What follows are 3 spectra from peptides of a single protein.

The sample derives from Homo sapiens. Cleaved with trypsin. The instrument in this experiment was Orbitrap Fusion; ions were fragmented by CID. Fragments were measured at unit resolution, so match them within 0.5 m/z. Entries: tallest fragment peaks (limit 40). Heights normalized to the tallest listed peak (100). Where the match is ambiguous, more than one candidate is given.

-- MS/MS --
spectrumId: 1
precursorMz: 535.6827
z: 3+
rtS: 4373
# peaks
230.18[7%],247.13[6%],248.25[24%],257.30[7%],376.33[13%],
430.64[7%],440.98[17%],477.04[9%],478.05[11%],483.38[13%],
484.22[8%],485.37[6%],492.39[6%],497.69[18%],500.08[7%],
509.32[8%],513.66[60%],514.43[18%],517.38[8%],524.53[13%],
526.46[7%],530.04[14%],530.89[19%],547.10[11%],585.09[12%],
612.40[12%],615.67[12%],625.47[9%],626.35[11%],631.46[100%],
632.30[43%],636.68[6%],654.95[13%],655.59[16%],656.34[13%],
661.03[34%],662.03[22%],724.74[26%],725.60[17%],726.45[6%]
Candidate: (+229.16)-ARPVINIVHK(+229.16) [good]
Fragment assignments: y1 at 376.33, y2 at 513.66, y2++ at 257.30, y3 at 612.40, y6++ at 477.04, b6++ at 440.98, b7++ at 497.69, b8++ at 547.10, b9++ at 615.67, a4 at 625.47, precursor-H2O+++ at 530.04

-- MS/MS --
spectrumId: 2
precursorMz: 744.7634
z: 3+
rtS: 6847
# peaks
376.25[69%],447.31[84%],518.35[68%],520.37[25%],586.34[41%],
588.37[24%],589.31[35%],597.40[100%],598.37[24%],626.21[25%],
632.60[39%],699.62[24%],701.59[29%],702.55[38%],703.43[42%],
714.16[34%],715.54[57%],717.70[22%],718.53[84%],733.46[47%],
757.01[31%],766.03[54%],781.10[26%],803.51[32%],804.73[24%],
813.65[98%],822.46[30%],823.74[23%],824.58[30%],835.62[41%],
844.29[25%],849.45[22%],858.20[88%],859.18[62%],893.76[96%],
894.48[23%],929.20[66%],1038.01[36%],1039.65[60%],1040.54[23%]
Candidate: (+229.16)-QLDPGGGQGPPPVTLAAAK(+229.16) [firm]
Fragment assignments: y1 at 376.25, y2 at 447.31, y3 at 518.35, y4 at 589.31, y5 at 702.55, y6 at 803.51, y10++ at 597.40, y11++ at 626.21, y13++ at 718.53, y16++ at 823.74, b3 at 586.34, b9++ at 520.37, b13++ at 715.54, b14++ at 766.03, b15++ at 822.46, b16++ at 858.20, b17++ at 893.76, b18++ at 929.20, y10-H2O++ at 588.37, b14-H2O++ at 757.01, b15-H2O++ at 813.65, b16-H2O++ or b16-NH3++ at 849.45

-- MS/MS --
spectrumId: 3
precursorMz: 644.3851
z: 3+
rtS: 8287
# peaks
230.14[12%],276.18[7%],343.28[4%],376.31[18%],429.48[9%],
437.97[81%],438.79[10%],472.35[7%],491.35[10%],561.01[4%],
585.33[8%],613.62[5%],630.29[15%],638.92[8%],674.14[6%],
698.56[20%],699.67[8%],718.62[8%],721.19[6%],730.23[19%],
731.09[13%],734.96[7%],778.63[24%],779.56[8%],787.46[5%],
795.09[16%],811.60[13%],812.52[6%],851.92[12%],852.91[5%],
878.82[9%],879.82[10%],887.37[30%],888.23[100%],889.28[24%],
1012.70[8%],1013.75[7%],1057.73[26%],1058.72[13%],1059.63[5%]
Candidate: (+229.16)-LELLLMDNLRDK(+229.16) [firm]
Fragment assignments: y1 at 376.31, y2 at 491.35, y5++ at 437.97, y7++ at 561.01, y9++ at 674.14, y11++ at 795.09, b1 at 343.28, b2 at 472.35, b3 at 585.33, b4 at 698.56, b5 at 811.60, b7 at 1057.73, b10++ at 721.19, b11++ at 778.63, b4 iso1 at 699.67, b5 iso1 at 812.52, b7 iso1 at 1058.72

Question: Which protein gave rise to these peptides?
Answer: Integrin alpha-3 (ITGA3, P26006).

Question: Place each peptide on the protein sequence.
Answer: ARPVINIVHK (462-471), LELLLMDNLRDK (553-564), QLDPGGGQGPPPVTLAAAK (876-894).

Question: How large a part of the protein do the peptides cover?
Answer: The coverage comes to 41 of 1051 residues, or 4%.